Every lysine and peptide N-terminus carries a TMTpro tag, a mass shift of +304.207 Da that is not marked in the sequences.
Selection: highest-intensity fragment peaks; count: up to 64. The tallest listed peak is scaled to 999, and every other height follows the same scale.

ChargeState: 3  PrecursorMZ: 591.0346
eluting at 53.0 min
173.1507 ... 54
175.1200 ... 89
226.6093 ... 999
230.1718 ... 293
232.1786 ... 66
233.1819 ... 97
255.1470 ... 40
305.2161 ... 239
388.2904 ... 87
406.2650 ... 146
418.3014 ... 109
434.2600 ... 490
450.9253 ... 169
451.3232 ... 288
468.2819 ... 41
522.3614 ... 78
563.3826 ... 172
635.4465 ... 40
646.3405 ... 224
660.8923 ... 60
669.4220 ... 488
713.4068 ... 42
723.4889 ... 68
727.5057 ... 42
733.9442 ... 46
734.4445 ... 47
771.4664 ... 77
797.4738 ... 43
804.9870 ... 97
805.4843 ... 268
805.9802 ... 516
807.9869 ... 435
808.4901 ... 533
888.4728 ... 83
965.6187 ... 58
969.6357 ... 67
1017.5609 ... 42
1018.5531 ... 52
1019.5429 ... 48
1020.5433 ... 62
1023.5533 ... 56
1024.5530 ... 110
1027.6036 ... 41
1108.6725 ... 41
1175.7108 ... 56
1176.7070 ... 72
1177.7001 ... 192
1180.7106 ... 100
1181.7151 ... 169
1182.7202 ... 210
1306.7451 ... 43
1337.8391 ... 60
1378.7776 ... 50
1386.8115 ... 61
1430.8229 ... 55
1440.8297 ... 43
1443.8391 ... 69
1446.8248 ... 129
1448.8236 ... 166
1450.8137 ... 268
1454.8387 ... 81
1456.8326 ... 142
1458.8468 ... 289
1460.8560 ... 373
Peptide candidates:
  EPDLEKK (very likely)
Modifications: only the fixed ones
Formula: C61[13C]21H138N12[15N]6O23
Mass error: +6.3 ppm
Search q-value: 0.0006
Protein match: Adenylate cyclase type 5 (Adcy5, P84309)
Position in protein: 747-753
Species: Mus musculus
Residues the ladder does not order: P2-D3, L4-E5
Marked peaks: 451.3232 = y1 | 563.3826 = y4^2+ | 1337.8391 = y6 | 669.4220 = y6^2+ | 434.2600 = b1 | 646.3405 = b3 | 888.4728 = b5 | 660.8923 = b6^2+ | 406.2650 = a1 | 305.2161 = tag ion

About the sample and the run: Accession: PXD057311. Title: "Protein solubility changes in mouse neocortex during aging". Sampled organism(s): Mus musculus. The study examines how protein solubility changes in mouse neocortex during aging, profiling the insoluble proteome (insolubilome) as a readout of proteostasis. Neocortex tissue fractions from mice of different ages were labelled with 18-plex TMT, pooled and fractionated, so every run contains all conditions. Experimental condition: run type: fraction series; material: neocortex; fraction: basic pH fraction 64. The digestion used trypsin. The instrument was Orbitrap Exploris 480, and the fragmentation method was HCD.